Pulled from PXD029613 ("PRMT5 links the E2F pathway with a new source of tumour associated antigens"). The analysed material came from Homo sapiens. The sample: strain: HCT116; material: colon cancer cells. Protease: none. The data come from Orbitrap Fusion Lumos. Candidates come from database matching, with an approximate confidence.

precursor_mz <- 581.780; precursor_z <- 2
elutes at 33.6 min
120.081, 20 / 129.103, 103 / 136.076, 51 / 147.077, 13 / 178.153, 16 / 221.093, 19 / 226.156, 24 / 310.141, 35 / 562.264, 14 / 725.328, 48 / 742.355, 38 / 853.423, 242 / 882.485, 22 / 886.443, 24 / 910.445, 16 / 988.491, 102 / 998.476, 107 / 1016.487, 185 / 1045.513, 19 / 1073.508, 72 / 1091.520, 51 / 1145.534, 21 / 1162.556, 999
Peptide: FEREYKYGA, secure
PTMs: none | Chemical formula: C54H75N13O16 | Calculated mass: 1161.5455 Da | Matched intensity: 86% | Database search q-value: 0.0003 | Measured neutral mass: 1161.545 Da | Order not shown by the fragments: F1-E2, R3-E4
Peak annotations:
120.081 → F immonium
136.076 → Y immonium
147.077 → y2
310.141 → y3
562.264 → b4
725.328 → b5
853.423 → b6
886.443 → y7
988.491 → a7
998.476 → b7-H2O
1016.487 → b7
1045.513 → a8
1073.508 → b8
1162.556 → precursor